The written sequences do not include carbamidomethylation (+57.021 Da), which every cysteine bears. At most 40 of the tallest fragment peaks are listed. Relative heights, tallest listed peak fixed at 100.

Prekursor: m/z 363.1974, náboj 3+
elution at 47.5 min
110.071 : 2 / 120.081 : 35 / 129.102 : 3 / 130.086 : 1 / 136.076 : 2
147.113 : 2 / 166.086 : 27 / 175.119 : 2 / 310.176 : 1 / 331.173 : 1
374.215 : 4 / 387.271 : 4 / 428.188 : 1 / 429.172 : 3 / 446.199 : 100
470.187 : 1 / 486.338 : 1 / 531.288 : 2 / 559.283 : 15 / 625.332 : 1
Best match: ITHVFDVEK - 60%
Fragment ions: {"immonium H": 110.071, "immonium F": 120.081, "y1-H2O+": 129.102, "y1-NH3+": 130.086, "y1+": 147.113}

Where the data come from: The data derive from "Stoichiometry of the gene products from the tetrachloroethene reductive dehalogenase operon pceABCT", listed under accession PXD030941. The proteins were cleaved with trypsin. Spectrometer: Orbitrap Exploris 480.